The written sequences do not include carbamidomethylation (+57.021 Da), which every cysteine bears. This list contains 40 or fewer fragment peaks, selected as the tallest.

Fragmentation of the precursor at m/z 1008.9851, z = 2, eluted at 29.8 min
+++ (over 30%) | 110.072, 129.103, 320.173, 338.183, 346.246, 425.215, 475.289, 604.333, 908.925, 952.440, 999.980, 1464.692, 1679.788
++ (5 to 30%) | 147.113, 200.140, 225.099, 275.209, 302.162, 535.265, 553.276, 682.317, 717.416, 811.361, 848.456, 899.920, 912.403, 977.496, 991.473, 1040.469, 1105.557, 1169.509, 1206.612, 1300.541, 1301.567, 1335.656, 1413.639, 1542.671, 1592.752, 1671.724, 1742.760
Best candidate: ISHSQEETQEMLEEAKK
ID confidence: confident, 99%
Molecular formula: C83H137N23O33S
Precursor mass error: +4.3 ppm
Cleavages seen: 16 of 16
Protein match: Prefoldin subunit 4 (PFDN4, Q9NQP4)
Position in protein: 76-92
Taxon: Homo sapiens
Residues whose order the peaks leave open: none
Annotation:
110.072: immonium H
129.103: y1-H2O
147.113: y1
200.140: internal AK
225.099: internal SH
275.209: y2
320.173: b3-H2O
338.183: b3
346.246: y3
425.215: b4
475.289: y4
535.265: b5-H2O
553.276: b5
604.333: y5
682.317: b6
717.416: y6
811.361: b7
848.456: y7
899.920: y15-H2O++
908.925: y15++
912.403: b8
952.440: y16++
977.496: y8
999.980: precursor-H2O++
1040.469: b9
1105.557: y9
1169.509: b10
1206.612: y10
1300.541: b11
1335.656: y11
1413.639: b12
1464.692: y12
1542.671: b13
1592.752: y13
1671.724: b14
1679.788: y14
1742.760: b15

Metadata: The sample was taken from Homo sapiens. Fragmentation = HCD.